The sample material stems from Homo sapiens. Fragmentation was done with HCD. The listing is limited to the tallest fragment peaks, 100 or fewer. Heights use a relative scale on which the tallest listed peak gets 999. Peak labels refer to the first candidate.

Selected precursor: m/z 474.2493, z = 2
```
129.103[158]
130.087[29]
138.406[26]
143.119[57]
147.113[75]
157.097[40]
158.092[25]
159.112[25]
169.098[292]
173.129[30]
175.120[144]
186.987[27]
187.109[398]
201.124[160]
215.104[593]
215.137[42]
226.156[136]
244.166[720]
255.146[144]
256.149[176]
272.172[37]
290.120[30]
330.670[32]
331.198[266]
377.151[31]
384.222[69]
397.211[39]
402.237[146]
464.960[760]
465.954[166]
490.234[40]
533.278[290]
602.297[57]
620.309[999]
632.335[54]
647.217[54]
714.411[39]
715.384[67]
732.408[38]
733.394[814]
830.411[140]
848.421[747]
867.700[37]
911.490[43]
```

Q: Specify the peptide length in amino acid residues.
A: 9 amino acid residues.

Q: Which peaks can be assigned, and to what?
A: 129.10 -> y1-H2O, 130.09 -> y1-NH3, 147.11 -> y1, 173.13 -> LS-CO internal, 187.11 -> a2, 201.12 -> LS internal, 215.10 -> b2, 226.16 -> y2-H2O, 244.17 -> y2, 290.12 -> SMA internal, 331.20 -> y3, 377.15 -> SMAS internal, 384.22 -> y4-H2O, 397.21 -> b4-H2O, 402.24 -> y4, 533.28 -> y5, 602.30 -> y6-H2O, 620.31 -> y6, 715.38 -> y7-H2O, 733.39 -> y7, 830.41 -> y8-H2O, 848.42 -> y8

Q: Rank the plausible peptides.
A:
#1 VDLSMASPK: almost certain, 99%

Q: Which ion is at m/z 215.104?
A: m/z 215.104 = b2; the first 2 residues (VD), charge 1+.

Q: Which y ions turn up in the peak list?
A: y1, y2, y3, y4, y5, y6, y7 and y8.

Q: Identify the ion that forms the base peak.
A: The annotation at m/z 620.309 is y6, which stands for the last 6 residues (SMASPK), charge 1+.

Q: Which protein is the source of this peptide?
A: E3 ubiquitin-protein ligase RNF135 (RNF135, Q8IUD6), residues 178 to 186.